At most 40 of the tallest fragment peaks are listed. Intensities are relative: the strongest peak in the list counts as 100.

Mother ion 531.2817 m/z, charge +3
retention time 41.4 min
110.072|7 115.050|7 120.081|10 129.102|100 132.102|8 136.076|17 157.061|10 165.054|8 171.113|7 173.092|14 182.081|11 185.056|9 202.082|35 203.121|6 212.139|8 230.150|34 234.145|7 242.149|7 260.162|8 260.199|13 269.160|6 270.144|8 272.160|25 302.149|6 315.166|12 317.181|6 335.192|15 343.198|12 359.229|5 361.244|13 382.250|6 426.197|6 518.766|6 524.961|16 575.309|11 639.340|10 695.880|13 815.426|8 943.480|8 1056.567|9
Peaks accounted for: {"y2": 234.15, "y3": 335.19, "y9^2+": 518.77, "y10^2+": 575.31, "y11^2+": 639.34, "y12^2+": 695.88, "b2": 202.08, "b3": 315.17, "y3-18": 317.18, "b2-17": 185.06, "b4-17": 426.20}
Proposed sequence: SNLQIRETSLDTKS [0.90]
Chemical formula: C65H114N20O26 | Calculated mass: 1590.8213 Da | Mass error: +1.2 ppm | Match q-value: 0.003 | Source protein: Glial fibrillary acidic protein (GFAP, P14136) | Species: Homo sapiens

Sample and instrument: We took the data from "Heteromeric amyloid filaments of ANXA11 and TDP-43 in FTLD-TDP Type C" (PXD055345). The analysed material came from Homo sapiens. Conditions of this sample: material: prefrontal cortex, sarkosyl-insoluble filament extract; clinical group: FTLD-TDP type C; extract: sarkosyl-insoluble, chymotrypsin digest; fraction: 1. enzyme=chymotrypsin. Recorded with HCD fragmentation (instrument: Q Exactive Plus).